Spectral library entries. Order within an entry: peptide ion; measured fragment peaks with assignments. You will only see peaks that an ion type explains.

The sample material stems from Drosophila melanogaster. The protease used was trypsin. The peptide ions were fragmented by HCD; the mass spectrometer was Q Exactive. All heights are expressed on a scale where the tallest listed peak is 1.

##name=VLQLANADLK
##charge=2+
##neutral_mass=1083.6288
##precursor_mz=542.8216
m/z        Intensität Zuordnung
101.071    0.497      immonium Q
129.102    0.317      y1-H2O
130.086    0.155      y1-NH3
147.113    0.281      y1
185.165    1.000      a2
213.159    0.352      b2
257.125    0.063      internal-ANA
260.196    0.482      y2
301.114    0.089      internal-NAD
341.218    0.199      b3
372.151    0.129      internal-ANAD
375.225    0.128      y3
427.740    0.186      y8-H2O(2+)
446.260    0.124      y4
560.303    0.190      y5
614.316    0.058      y6-NH3
631.340    0.445      y6
744.424    0.502      y7
854.472    0.074      y8-H2O
855.457    0.258      y8-NH3
872.482    0.201      y8
P(correct): 99%

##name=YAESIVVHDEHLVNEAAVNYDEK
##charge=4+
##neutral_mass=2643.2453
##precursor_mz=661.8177
m/z        Intensität Zuordnung
102.055    0.184      immonium E
110.072    0.354      immonium H
129.102    0.710      y1-H2O
130.086    0.167      y1-NH3
136.076    1.000      immonium Y
147.113    0.299      y1
207.113    0.328      a2
235.106    0.159      b2
242.149    0.057      internal-AAV
258.144    0.116      y2-H2O
276.152    0.085      y2
391.183    0.053      y3
554.244    0.069      y4
668.286    0.136      y5
697.344    0.054      b12(2+)
767.352    0.082      y6
838.391    0.136      y7
909.433    0.091      y8
1152.523   0.061      y10
P(correct): 99%

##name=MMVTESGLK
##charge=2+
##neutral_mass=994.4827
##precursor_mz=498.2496
m/z        Intensität Zuordnung
102.055    0.123      immonium E
104.053    1.000      immonium M
129.102    0.580      y1-H2O
130.086    0.256      y1-NH3
147.113    0.475      y1
235.093    0.699      a2
260.196    0.124      y2
263.087    0.312      b2
317.217    0.174      y3
404.251    0.333      y4
533.294    0.128      y5
634.340    0.479      y6
733.408    0.651      y7
P(correct): 99%

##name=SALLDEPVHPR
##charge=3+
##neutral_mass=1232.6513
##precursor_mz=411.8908
m/z        Intensität Zuordnung
102.055    0.111      immonium E
110.071    0.321      immonium H
131.081    0.305      a2
158.092    0.047      y1-NH3
159.076    0.160      b2
175.119    0.326      y1
255.144    0.053      y2-NH3
272.171    1.000      y2
303.179    0.147      y5(2+)
358.695    0.070      y6-H2O(2+)
409.230    0.107      y3
605.351    0.323      y5
734.391    0.076      y6
849.418    0.128      y7
P(correct): 99%

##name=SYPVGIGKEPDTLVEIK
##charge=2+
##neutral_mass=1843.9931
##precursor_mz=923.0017
m/z        Intensität Zuordnung
129.102    0.530      y1-H2O
130.087    0.344      y1-NH3
136.076    0.413      immonium Y
147.113    0.527      y1
169.134    0.773      internal-PV-CO
186.124    0.238      internal-GK
197.129    0.507      internal-PV
201.123    0.120      internal-VE-CO
215.140    0.114      internal-TL
217.082    0.207      internal-DT
223.108    0.870      a2
229.118    0.118      internal-VE
251.103    0.384      b2
254.150    0.779      internal-PVG
260.197    0.524      y2
348.156    0.333      b3
367.234    0.291      internal-PVGI
371.230    0.347      y3-H2O
389.240    0.365      y3
427.219    0.106      internal-PDTL
486.234    0.235      b5-H2O
488.313    0.196      y4
504.243    0.185      b5
552.351    0.193      internal-PVGIGK
599.316    0.124      b6-H2O
617.327    0.104      b6
655.330    0.154      internal-PDTLVE
699.896    0.212      y13(2+)
700.399    0.258      y13(2+) iso1
702.439    0.262      y6
797.957    1.000      y15(2+)
914.519    0.633      y8
931.491    0.155      b9
1043.567   0.257      y9
1171.664   0.150      y10
1228.679   0.736      y11
1341.762   0.164      y12
1398.786   0.335      y13
P(correct): 99%